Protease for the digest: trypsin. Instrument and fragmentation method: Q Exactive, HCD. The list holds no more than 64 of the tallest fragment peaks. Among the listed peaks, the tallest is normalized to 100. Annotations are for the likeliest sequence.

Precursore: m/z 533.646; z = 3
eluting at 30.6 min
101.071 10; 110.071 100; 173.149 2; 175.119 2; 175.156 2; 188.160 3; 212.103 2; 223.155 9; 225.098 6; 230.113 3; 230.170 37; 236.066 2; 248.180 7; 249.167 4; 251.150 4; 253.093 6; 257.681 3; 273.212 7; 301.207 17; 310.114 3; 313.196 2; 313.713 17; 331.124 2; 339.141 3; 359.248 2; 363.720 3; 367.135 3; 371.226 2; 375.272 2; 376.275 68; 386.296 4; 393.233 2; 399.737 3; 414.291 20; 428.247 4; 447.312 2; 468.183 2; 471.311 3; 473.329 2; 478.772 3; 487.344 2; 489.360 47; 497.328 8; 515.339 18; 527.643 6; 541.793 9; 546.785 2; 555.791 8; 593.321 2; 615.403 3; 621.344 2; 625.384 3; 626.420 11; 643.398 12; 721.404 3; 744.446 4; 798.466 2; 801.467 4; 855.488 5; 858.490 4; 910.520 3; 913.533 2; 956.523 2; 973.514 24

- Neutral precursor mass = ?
  1597.916 Da, from (m/z − 1.00728) × 3.

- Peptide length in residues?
  11 residues long.

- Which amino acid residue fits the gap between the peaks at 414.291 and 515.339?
  A difference of 101.048 is observed; it matches threonine (T), residue mass 101.048.

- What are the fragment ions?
  376.28 y_1; 489.36 y_2; 626.42 y_3; 313.71 y_3^2; 371.23 y_4^2; 798.47 y_5; 399.74 y_5^2; 855.49 y_6; 428.25 y_6^2; 478.77 y_7^2; 593.32 y_9^2; 301.21 b_1; 414.29 b_2; 515.34 b_3; 643.40 b_4; 744.45 b_5; 801.47 b_6; 858.49 b_7; 973.51 b_8; 555.79 b_9^2; 359.25 y_1-NH3; 497.33 b_3-H2O; 625.38 b_4-H2O; 546.79 b_9-H2O^2; 273.21 a_1; 386.30 a_2; 487.34 a_3; 615.40 a_4; 527.64 precursor-H2O^3; 212.10 internal-TQ-H2O; 223.16 internal-HI-CO; 225.10 internal-DH-CO; 230.11 internal-TQ; 251.15 internal-HI; 253.09 internal-DH; 310.11 internal-GDH; 331.12 internal-TGGD; 367.14 internal-GGDH; 101.07 imm. Q; 110.07 imm. H; 230.17 tag ion

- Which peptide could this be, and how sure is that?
  [+229.1629]-ALTQTGGDHIK[+229.1629]
Probability: 99%